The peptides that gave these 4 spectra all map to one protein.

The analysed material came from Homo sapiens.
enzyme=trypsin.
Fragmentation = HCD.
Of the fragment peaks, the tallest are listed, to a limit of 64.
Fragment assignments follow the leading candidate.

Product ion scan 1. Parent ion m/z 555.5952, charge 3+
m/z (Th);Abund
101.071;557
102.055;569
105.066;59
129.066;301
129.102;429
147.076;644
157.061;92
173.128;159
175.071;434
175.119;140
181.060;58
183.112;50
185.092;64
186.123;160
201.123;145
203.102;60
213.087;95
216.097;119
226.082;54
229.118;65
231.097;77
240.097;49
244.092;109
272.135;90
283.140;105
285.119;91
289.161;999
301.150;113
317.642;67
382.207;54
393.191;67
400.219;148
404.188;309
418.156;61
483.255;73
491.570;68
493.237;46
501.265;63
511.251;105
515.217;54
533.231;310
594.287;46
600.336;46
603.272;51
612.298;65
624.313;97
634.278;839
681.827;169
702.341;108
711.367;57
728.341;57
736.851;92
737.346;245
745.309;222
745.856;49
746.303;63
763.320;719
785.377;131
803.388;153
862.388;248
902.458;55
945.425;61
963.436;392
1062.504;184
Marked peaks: 175.119 (y(1) +R) | 289.161 (y(2) +N) | 404.188 (y(3) +D) | 533.231 (y(4) +E) | 634.278 (y(5) +T) | 317.642 (y(5)(2+)) | 763.320 (y(6) +E) | 862.388 (y(7) +V) | 963.436 (y(8) +T) | 1062.504 (y(9) +V) | 624.313 (y(11)(2+) +GK) | 681.827 (y(12)(2+) +D) | 745.856 (y(13)(2+) +Q) | 175.071 (b(2) +SS) | 418.156 (b(4) +QD) | 603.272 (b(6) +GK) | 702.341 (b(7) +V) | 803.388 (b(8) +T) | 902.458 (b(9) +V) | 272.135 (y(2)-17) | 515.217 (y(4)-18) | 745.309 (y(6)-18) | 945.425 (y(8)-18) | 736.851 (y(13)-18(2+)) | 737.346 (y(13)-17(2+)) | 157.061 (b(2)-18) | 285.119 (b(3)-18) | 785.377 (b(8)-18) | 393.191 (b(8)-18(2+)) | 147.076 (a(2)) | 173.128 (VT-28 internal) | 183.112 (VT-18 internal) | 186.123 (GK internal) | 201.123 (VT internal) | 203.102 (ET-28 internal) | 213.087 (ET-18 internal) | 216.097 (SQ internal) | 229.118 (VE internal) | 231.097 (ET internal) | 244.092 (QD internal) | 301.150 (DGK internal) | 400.219 (DGKV internal) | 101.071 (Imm-Q) | 102.055 (Imm-E)
Candidate: SSQDGKVTVETEDNR
Certainty: 99%
Other contenders: none

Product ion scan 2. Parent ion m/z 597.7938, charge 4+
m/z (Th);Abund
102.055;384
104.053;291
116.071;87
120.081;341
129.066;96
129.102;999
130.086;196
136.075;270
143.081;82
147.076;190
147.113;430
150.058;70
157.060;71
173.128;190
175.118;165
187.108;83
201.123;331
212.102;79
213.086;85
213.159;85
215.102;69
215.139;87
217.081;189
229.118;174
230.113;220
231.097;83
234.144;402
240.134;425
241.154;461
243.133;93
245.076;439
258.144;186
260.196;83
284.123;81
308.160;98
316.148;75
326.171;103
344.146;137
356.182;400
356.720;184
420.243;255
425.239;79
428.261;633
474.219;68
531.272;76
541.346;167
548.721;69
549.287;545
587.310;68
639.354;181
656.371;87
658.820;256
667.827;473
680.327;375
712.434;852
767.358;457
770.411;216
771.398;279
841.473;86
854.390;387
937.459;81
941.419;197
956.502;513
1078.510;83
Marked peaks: 147.113 (y(1) +K) | 234.144 (y(2) +S) | 420.243 (y(4) +SV) | 549.287 (y(5) +E) | 680.327 (y(6) +M) | 767.358 (y(7) +S) | 854.390 (y(8) +S) | 941.419 (y(9) +S) | 258.144 (b(2) +EK) | 474.219 (b(4) +SE) | 667.827 (b(11)(2+)) | 129.102 (y(1)-18) | 130.086 (y(1)-17) | 531.272 (y(5)-18) | 240.134 (b(2)-18) | 658.820 (b(11)-18(2+)) | 102.055 (a(1)) | 316.148 (DLS internal) | 344.146 (IDD internal) | 104.053 (Imm-M) | 120.081 (Imm-F)
Candidate: EKSEFKLEIDDLSSSMESVSK
Certainty: 99%
Other contenders: none

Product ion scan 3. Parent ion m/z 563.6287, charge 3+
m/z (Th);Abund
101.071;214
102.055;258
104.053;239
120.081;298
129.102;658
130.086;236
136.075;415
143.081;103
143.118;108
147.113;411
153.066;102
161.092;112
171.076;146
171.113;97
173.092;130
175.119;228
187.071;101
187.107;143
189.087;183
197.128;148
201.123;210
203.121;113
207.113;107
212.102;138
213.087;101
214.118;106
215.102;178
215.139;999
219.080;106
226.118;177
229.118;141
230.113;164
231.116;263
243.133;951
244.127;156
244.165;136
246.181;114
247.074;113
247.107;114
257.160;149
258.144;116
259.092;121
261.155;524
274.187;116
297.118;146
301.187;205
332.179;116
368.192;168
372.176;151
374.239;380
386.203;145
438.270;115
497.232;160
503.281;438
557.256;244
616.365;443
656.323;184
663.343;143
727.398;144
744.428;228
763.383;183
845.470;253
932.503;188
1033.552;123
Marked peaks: 147.113 (y(1) +K) | 261.155 (y(2) +N) | 374.239 (y(3) +L) | 503.281 (y(4) +E) | 616.365 (y(5) +I) | 744.428 (y(6) +Q) | 845.470 (y(7) +T) | 932.503 (y(8) +S) | 1033.552 (y(9) +T) | 243.133 (b(2) +LE) | 372.176 (b(3) +E) | 557.256 (b(6) +AGG) | 656.323 (b(7) +V) | 129.102 (y(1)-18) | 130.086 (y(1)-17) | 244.127 (y(2)-17) | 727.398 (y(6)-17) | 215.139 (a(2)) | 161.092 (TS-28 internal) | 171.076 (TS-18 internal) | 189.087 (TS internal) | 201.123 (VT internal) | 212.102 (TQ-18 internal) | 214.118 (GGV internal) | 230.113 (TQ internal) | 258.144 (GVT internal) | 259.092 (EE internal) | 101.071 (Imm-Q) | 102.055 (Imm-E)
Candidate: LEEAGGVTSTQIELNK
Certainty: 99%
Other contenders: none

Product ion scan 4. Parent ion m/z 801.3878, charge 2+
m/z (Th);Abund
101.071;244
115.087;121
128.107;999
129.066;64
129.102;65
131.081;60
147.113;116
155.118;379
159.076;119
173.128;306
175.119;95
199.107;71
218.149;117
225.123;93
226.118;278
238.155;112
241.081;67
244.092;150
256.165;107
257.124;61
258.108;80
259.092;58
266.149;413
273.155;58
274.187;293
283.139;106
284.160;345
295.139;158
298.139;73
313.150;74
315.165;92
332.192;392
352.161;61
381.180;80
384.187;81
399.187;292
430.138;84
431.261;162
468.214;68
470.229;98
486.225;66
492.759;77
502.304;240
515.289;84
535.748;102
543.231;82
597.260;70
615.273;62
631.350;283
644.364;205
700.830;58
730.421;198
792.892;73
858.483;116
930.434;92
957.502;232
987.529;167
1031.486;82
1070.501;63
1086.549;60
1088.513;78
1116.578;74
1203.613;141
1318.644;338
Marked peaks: 147.113 (y(1) +K) | 218.149 (y(2) +A) | 332.192 (y(3) +N) | 431.261 (y(4) +V) | 502.304 (y(5) +A) | 631.350 (y(6) +E) | 730.421 (y(7) +V) | 858.483 (y(8) +Q) | 987.529 (y(9) +E) | 1116.578 (y(10) +E) | 1203.613 (y(11) +S) | 1318.644 (y(12) +D) | 284.160 (b(2) +(ac)-LQ) | 399.187 (b(3) +D) | 486.225 (b(4) +S) | 615.273 (b(5) +E) | 129.102 (y(1)-18) | 315.165 (y(3)-17) | 266.149 (b(2)-18) | 381.180 (b(3)-18) | 468.214 (b(4)-18) | 597.260 (b(5)-18) | 128.107 (a(1)) | 256.165 (a(2)) | 792.892 (p-17(2+)) | 101.071 (Imm-Q)
Candidate: (ac)-LQDSEEQVEAVNAK
Certainty: 99%
Other contenders: none

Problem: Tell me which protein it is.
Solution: Myosin-3 (MYH3, P11055).